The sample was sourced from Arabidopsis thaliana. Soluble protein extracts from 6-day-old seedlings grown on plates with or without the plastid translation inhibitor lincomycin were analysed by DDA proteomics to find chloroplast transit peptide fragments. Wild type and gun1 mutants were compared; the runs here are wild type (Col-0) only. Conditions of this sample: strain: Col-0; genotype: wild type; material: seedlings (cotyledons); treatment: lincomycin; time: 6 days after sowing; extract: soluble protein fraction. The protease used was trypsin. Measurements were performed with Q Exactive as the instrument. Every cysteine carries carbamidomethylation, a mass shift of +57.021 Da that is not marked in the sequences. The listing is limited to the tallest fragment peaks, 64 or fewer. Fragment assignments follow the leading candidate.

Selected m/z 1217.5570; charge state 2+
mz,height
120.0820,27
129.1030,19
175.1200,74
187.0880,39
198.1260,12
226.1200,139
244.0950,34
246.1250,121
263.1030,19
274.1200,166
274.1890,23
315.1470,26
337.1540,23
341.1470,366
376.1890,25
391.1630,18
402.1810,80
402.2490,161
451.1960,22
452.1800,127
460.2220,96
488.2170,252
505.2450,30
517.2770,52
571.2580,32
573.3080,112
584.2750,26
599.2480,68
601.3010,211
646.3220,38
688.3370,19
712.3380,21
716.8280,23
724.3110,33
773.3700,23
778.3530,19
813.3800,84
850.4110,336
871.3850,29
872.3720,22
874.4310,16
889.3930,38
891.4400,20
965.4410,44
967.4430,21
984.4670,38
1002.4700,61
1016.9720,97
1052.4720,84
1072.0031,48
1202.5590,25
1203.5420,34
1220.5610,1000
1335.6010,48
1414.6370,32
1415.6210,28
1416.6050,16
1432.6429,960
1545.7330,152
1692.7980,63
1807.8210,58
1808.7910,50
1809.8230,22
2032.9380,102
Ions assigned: 175.12 [y1], 274.19 [y2], 402.25 [y3], 517.28 [y4], 646.32 [y5], 850.41 [y7], 965.44 [y8], 1052.47 [y9], 1220.56 [y11], 1335.60 [y12], 1432.64 [y13], 716.83 [y13++], 1545.73 [y14], 773.37 [y14++], 1692.80 [y15], 1807.82 [y16], 2032.94 [y18], 1016.97 [y18++], 274.12 [b2], 402.18 [b3], 889.39 [b7], 1002.47 [b8], 1202.56 [y11-H2O], 1203.54 [y11-NH3], 1414.64 [y13-H2O], 1415.62 [y13-NH3], 1072.00 [y19-H2O++], 724.31 [b6-H2O], 871.39 [b7-H2O], 872.37 [b7-NH3], 984.47 [b8-H2O], 246.13 [a2], 198.13 [int. QP-CO], 226.12 [int. QP], 244.10 [int. QD], 263.10 [int. DF], 315.15 [int. WQ], 341.15 [int. PQD], 376.19 [int. DFL], 391.16 [int. QDF], 488.22 [int. PQDF], 601.30 [int. PQDFL], 120.08 [immonium F]
Leading candidate: SWQPQDFLPDPASDGFEDQVR
Certainty: 0.99
Modified residues: none
Molecular formula: C108H152N28O37
Mass error: +5.0 ppm
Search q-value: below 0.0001